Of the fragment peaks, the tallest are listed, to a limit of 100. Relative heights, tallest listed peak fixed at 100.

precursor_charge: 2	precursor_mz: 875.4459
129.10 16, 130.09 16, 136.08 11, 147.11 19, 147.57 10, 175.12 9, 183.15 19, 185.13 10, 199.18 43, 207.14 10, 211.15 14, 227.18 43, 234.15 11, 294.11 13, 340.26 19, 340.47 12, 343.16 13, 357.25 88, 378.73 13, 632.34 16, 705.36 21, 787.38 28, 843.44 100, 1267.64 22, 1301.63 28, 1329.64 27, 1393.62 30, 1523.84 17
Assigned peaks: 147.11 is y1 +K; 357.25 is y3 +PI; 632.34 is y6 +SGM; 787.38 is b7; 1393.62 is b13; 129.10 is y1-H2O; 130.09 is y1-NH3; 843.44 is p-CH4SO++; 136.08 is immonium Y
Matches:
* RPM[Oxidation]ASEVPYASGMPIK | probable, 90%
PTMs: oxidation on M3 | Elemental formula: C76H124N20O23S2 | Theoretical neutral mass: 1748.8590 Da | Mass error: +10.4 ppm | Share of listed intensity explained: 48% | Backbone bonds with an ion: 4 of 15 | Stretches of unproven order: R1-V7, P8-A10, S11-M13, P14-I15

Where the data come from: Protease: trypsin. Run on Q Exactive.